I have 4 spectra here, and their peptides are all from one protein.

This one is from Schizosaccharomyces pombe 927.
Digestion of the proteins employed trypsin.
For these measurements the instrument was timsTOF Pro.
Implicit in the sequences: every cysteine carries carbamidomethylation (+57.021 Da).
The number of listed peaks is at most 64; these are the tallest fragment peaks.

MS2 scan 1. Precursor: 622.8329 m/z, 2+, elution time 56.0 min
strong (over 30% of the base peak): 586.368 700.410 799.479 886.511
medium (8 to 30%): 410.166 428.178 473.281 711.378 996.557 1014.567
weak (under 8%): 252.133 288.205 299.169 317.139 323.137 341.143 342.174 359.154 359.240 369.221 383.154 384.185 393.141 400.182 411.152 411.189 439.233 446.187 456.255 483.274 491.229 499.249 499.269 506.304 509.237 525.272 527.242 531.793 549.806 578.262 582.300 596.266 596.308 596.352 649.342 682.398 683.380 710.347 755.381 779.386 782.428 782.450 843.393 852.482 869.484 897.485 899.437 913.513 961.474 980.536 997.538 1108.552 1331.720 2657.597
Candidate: ETQSVNLNALR (prob. 99%)
Annotation:
288.205,y2
359.240,y3
473.281,y4
586.368,y5
700.410,y6
799.479,y7
886.511,y8
1014.567,y9
359.154,b3
446.187,b4
456.255,y4-NH3
683.380,y6-NH3
782.450,y7-NH3
869.484,y8-NH3
996.557,y9-H2O
997.538,y9-NH3
499.269,y9-NH3++
341.143,b3-H2O
428.178,b4-H2O
527.242,b5-H2O
299.169,LNA internal
342.174,NLN internal

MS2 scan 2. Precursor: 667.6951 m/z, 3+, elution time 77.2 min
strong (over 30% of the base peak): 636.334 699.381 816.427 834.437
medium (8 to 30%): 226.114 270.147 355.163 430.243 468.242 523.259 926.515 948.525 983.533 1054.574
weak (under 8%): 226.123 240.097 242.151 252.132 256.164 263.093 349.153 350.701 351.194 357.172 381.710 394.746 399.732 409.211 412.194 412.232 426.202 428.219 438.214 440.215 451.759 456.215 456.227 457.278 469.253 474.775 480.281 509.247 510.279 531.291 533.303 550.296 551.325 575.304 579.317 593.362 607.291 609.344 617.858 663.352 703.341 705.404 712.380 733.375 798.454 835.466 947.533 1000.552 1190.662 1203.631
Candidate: LPQEPAPTIAGQVPATWPK (prob. 98%)
Annotation:
430.243,y3
531.291,y4
699.381,y6
798.454,y7
399.732,y7++
926.515,y8
983.533,y9
1054.574,y10
468.242,b4
636.334,b6
733.375,b7
834.437,b8
947.533,b9
1203.631,b12
412.232,y3-H2O
816.427,b8-H2O
1000.552,b10-H2O
242.151,IAG internal
252.132,APT-H2O internal
270.147,APT internal
355.163,PQE internal
426.202,QEPA internal
456.227,PATW internal
480.281,PAPTI internal

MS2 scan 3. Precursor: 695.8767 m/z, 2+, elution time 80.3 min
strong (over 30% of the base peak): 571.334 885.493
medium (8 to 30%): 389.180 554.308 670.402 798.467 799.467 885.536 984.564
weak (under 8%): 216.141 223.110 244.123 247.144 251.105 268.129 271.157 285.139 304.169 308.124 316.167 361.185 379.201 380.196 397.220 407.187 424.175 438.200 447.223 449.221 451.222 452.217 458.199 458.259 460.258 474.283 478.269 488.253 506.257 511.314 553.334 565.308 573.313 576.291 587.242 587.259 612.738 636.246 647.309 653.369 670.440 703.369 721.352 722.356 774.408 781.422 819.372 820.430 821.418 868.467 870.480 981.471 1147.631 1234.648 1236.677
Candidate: GVSYVSQVPWLR (prob. 99%)
Annotation:
474.283,y3
571.334,y4
670.402,y5
798.467,y6
885.493,y7
984.564,y8
1147.631,y9
1234.648,y10
407.187,b4
506.257,b5
721.352,b7
820.430,b8
554.308,y4-NH3
653.369,y5-NH3
781.422,y6-NH3
868.467,y7-NH3
565.308,y9-H2O++
389.180,b4-H2O
488.253,b5-H2O
478.269,a5
397.220,PWL internal

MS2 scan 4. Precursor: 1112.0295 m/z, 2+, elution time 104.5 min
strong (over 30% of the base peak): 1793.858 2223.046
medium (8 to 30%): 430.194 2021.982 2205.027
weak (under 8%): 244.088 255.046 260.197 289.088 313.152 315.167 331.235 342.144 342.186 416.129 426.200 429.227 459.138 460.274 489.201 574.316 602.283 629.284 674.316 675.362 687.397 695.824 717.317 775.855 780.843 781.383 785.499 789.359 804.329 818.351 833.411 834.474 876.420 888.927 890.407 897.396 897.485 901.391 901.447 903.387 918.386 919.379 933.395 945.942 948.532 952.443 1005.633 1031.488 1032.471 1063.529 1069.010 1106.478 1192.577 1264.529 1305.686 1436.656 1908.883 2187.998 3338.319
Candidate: SNLDPFDELEDNFLNEALK (prob. 99%)
Annotation:
260.197,y2
331.235,y3
460.274,y4
574.316,y5
687.397,y6
834.474,y7
948.532,y8
1063.529,y9
1192.577,y10
1305.686,y11
1793.858,y15
1908.883,y16
2021.982,y17
315.167,b3
430.194,b4
674.316,b6
918.386,b8
1031.488,b9
888.927,y15-NH3++
945.942,y16-H2O++
2223.046,prec
489.201,PFDE internal
602.283,PFDEL internal

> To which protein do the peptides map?
ATP-binding cassette transporter abc4 (abc4, Q9P7V2).

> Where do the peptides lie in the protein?
GVSYVSQVPWLR (679-690), LPQEPAPTIAGQVPATWPK (1190-1208), ETQSVNLNALR (1276-1286), SNLDPFDELEDNFLNEALK (1305-1323).

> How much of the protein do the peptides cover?
A total of 61 of 1469 residues (4%).